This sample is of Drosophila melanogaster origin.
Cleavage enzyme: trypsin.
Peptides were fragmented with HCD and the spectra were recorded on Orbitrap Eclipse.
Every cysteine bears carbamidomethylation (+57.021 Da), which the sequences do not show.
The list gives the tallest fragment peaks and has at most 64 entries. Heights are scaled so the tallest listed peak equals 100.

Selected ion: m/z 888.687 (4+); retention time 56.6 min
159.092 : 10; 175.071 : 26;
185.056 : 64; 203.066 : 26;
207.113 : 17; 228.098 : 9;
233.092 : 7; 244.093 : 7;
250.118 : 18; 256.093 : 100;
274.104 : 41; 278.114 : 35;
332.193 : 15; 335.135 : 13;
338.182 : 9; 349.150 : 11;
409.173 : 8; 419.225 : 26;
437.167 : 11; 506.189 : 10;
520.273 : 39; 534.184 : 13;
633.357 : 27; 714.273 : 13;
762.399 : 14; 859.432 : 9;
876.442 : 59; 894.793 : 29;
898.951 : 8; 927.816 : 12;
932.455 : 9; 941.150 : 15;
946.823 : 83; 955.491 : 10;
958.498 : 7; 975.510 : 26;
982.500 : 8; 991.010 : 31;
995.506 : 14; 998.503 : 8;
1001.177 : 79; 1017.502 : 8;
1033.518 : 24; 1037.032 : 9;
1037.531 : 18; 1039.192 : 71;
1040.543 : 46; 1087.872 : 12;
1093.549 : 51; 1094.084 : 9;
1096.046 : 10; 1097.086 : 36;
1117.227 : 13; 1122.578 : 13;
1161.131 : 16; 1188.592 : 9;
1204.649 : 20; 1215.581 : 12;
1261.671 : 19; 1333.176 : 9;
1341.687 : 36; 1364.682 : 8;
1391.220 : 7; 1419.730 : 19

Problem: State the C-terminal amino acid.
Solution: Lysine, symbol K.

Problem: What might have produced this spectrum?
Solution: DSAYNYGVCNSKIVALRFENQFVNEITSGQK [very high]

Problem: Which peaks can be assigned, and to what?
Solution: 332.19 [y3 +GQK], 419.23 [y4 +S], 520.27 [y5 +T], 633.36 [y6 +I], 762.40 [y7 +E], 876.44 [y8 +N], 975.51 [y9 +V], 1122.58 [y10 +F], 1364.68 [y12 +NQ], 898.95 [y15++ +RFE], 955.49 [y16++ +L], 991.01 [y17++ +A], 1040.54 [y18++ +V], 1097.09 [y19++ +I], 1161.13 [y20++ +K], 1204.65 [y21++ +S], 1261.67 [y22++ +N], 1341.69 [y23++ +C], 894.79 [y23+++], 1391.22 [y24++ +V], 927.82 [y24+++], 1419.73 [y25++ +G], 946.82 [y25+++], 1001.18 [y26+++ +Y], 1039.19 [y27+++ +N], 1093.55 [y28+++ +Y], 1117.23 [y29+++ +A], 203.07 [b2 +DS], 274.10 [b3 +A], 437.17 [b4 +Y], 714.27 [b6 +NY], 1215.58 [b21++], 982.50 [y17-NH3++], 1333.18 [y23-NH3++], 185.06 [b2-H2O], 256.09 [b3-H2O], 534.18 [b5-NH3], 175.07 [a2], 409.17 [a4], 244.09 [int. EN], 250.12 [int. YN-CO], 278.11 [int. YN], 335.14 [int. NYG], 349.15 [int. AYN]

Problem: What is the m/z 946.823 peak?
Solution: Assignment for m/z 946.823: y25+++, i.e. the last 25 residues (GVCNSKIVALRFENQFVNEITSGQK), charge 3+.

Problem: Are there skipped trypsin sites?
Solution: Cleavage was missed after K12 and R17, for a total of 2.